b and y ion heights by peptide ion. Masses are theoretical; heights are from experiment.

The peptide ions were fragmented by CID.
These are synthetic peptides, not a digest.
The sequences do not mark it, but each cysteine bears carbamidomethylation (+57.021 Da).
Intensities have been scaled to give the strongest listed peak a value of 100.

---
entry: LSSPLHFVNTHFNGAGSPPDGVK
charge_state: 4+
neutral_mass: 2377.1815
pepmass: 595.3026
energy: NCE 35
msms:
  201.123: 5  # b2
  209.618: 1  # y4^2
  246.181: 1  # y2
  258.145: 1  # y5^2
  288.155: 1  # b3
  303.203: 2  # y3
  306.671: 28  # y6^2
  318.179: 1  # b6^2
  350.187: 5  # y7^2
  378.698: 3  # y8^2
  385.208: 1  # b4
  391.713: 1  # b7^2
  411.884: 1  # b11^3
  414.217: 1  # y9^2
  418.230: 1  # y4
  428.211: 1  # y13^3
  441.248: 1  # b8^2
  460.907: 1  # b12^3
  461.893: 1  # y14^3
  498.269: 1  # b9^2
  498.292: 1  # b5
  498.921: 1  # b13^3
  499.749: 1  # y11^2
  499.908: 1  # y15^3
  515.282: 11  # y5
  517.928: 6  # b14^3
  532.930: 10  # y16^3
  541.607: 41  # b15^3
  548.793: 2  # b10^2
  573.283: 2  # y12^2
  581.953: 49  # y17^3
  589.625: 1  # b17^3
  612.335: 50  # y6
  617.322: 1  # b11^2
  621.976: 5  # b18^3
  635.351: 2  # b6
  641.812: 1  # y13^2
  654.327: 1  # b19^3
  665.334: 2  # y19^3
  690.857: 1  # b12^2
  692.336: 7  # y14^2
  692.669: 7  # b20^3
  699.367: 4  # y7
  726.696: 2  # y21^3
  744.699: 6  # b22^3
  747.878: 1  # b13^2
  756.389: 100  # y8
  776.389: 7  # b14^2
  782.420: 1  # b7
  827.426: 2  # y9
  840.418: 36  # b16^2
  872.426: 3  # y17^2
  881.488: 1  # b8
  883.934: 24  # b17^2
  884.447: 24  # y10
  932.460: 1  # b18^2
  940.956: 1  # y18^2
  995.531: 1  # b9
  998.490: 1  # y11
  1038.500: 1  # b20^2
  1046.024: 1  # y20^2
  1096.579: 1  # b10
  1145.559: 1  # y12
  1233.637: 1  # b11
  1383.665: 1  # y14

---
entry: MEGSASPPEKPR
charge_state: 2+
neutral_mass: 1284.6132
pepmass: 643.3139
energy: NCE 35
msms:
  261.090: 4  # b2
  272.172: 6  # y2
  318.112: 4  # b3
  362.211: 8  # y6^2
  400.267: 12  # y3
  405.144: 3  # b4
  405.727: 3  # y7^2
  441.246: 1  # y8^2
  476.181: 3  # b5
  484.762: 4  # y9^2
  513.272: 37  # y10^2
  529.309: 1  # y4
  556.258: 1  # b11^2
  563.213: 5  # b6
  577.794: 9  # y11^2
  626.362: 14  # y5
  660.266: 1  # b7
  723.415: 100  # y6
  757.319: 1  # b8
  810.447: 43  # y7
  881.484: 15  # y8
  886.361: 5  # b9
  968.516: 3  # y9
  1014.456: 3  # b10
  1025.537: 14  # y10
  1111.509: 1  # b11
  1154.580: 1  # y11

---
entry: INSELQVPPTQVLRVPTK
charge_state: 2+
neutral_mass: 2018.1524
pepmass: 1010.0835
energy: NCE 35
msms:
  315.166: 1  # b3
  345.213: 3  # y3
  444.209: 3  # b4
  444.282: 3  # y4
  521.324: 1  # y9^2
  557.293: 2  # b5
  569.851: 1  # y10^2
  600.383: 3  # y5
  618.377: 4  # y11^2
  685.352: 3  # b6
  713.467: 3  # y6
  731.941: 1  # y13^2
  784.420: 7  # b7
  788.446: 6  # b14^2
  788.483: 6  # y14^2
  812.535: 3  # y7
  837.981: 1  # b15^2
  853.004: 1  # y15^2
  881.473: 2  # b8
  886.507: 1  # b16^2
  896.520: 6  # y16^2
  937.031: 4  # b17^2
  940.594: 3  # y8
  953.541: 2  # y17^2
  978.525: 18  # b9
  1041.641: 1  # y9
  1079.573: 1  # b10
  1138.694: 4  # y10
  1207.632: 1  # b11
  1235.747: 100  # y11
  1306.700: 1  # b12
  1334.815: 8  # y12
  1419.784: 1  # b13
  1462.874: 4  # y13
  1575.885: 3  # b14
  1575.958: 3  # y14
  1674.954: 11  # b15
  1705.001: 1  # y15
  1792.033: 1  # y16
  1873.054: 1  # b17

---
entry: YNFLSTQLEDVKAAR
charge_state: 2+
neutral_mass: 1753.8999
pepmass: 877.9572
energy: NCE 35
msms:
  246.156: 1  # y2
  278.114: 16  # b2
  317.193: 10  # y3
  425.182: 28  # b3
  445.288: 17  # y4
  451.259: 1  # y8^2
  515.288: 1  # y9^2
  538.266: 6  # b4
  544.357: 43  # y5
  565.812: 3  # y10^2
  609.328: 14  # y11^2
  625.298: 6  # b5
  659.383: 28  # y6
  665.870: 27  # y12^2
  726.346: 3  # b6
  739.404: 55  # y13^2
  755.383: 1  # b13^2
  788.426: 49  # y7
  796.426: 14  # y14^2
  854.404: 9  # b7
  901.510: 48  # y8
  967.488: 7  # b8
  1029.569: 31  # y9
  1096.531: 4  # b9
  1130.616: 47  # y10
  1211.558: 14  # b10
  1217.648: 100  # y11
  1310.626: 7  # b11
  1330.733: 22  # y12
  1438.721: 1  # b12
  1477.801: 5  # y13
  1509.758: 5  # b13
  1580.796: 4  # b14

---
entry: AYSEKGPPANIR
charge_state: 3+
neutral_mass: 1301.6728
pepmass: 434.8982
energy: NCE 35
msms:
  144.605: 1  # y2^2
  175.119: 1  # y1
  201.627: 1  # y3^2
  235.108: 12  # b2
  237.145: 1  # y4^2
  285.672: 1  # y5^2
  288.203: 1  # y2
  322.140: 1  # b3
  334.198: 1  # y6^2
  362.709: 1  # y7^2
  367.179: 2  # b7^2
  402.246: 1  # y3
  415.706: 1  # b8^2
  426.756: 1  # y8^2
  451.182: 1  # b4
  451.224: 1  # b9^2
  473.283: 1  # y4
  491.277: 3  # y9^2
  508.246: 1  # b10^2
  534.793: 100  # y10^2
  570.336: 4  # y5
  579.277: 1  # b5
  616.325: 4  # y11^2
  636.299: 1  # b6
  667.389: 1  # y6
  724.410: 1  # y7
  733.352: 1  # b7
  852.505: 1  # y8
  901.441: 1  # b9

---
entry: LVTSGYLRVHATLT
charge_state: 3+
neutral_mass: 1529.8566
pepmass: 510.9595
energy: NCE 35
msms:
  213.160: 6  # b2
  233.150: 1  # y2
  271.650: 1  # y5^2
  314.207: 1  # b3
  321.184: 1  # y6^2
  334.197: 1  # y3
  399.235: 1  # y7^2
  401.239: 1  # b4
  405.234: 1  # y4
  455.777: 1  # y8^2
  458.261: 1  # b5
  495.293: 1  # b9^2
  537.309: 1  # y9^2
  542.293: 1  # y5
  563.822: 1  # b10^2
  565.819: 2  # y10^2
  599.341: 1  # b11^2
  609.336: 4  # y11^2
  621.324: 1  # b6
  641.362: 2  # y6
  649.864: 1  # b12^2
  659.859: 100  # y12^2
  706.406: 8  # b13^2
  709.394: 4  # y13^2
  734.408: 1  # b7
  797.463: 1  # y7
  890.509: 1  # b8
  910.547: 1  # y8
  989.578: 1  # b9
  1126.637: 1  # b10

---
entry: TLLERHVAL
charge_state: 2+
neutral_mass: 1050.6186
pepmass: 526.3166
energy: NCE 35
msms:
  203.139: 5  # y2
  215.139: 10  # b2
  220.137: 1  # y4^2
  298.187: 1  # y5^2
  302.207: 2  # y3
  307.187: 1  # b5^2
  328.223: 2  # b3
  362.709: 2  # y6^2
  375.716: 19  # b6^2
  419.251: 26  # y7^2
  425.251: 68  # b7^2
  439.266: 4  # y4
  457.266: 2  # b4
  460.769: 100  # b8^2
  475.793: 5  # y8^2
  595.367: 10  # y5
  613.367: 4  # b5
  724.410: 14  # y6
  750.426: 27  # b6
  837.494: 27  # y7
  849.494: 10  # b7
  920.531: 1  # b8
  950.578: 1  # y8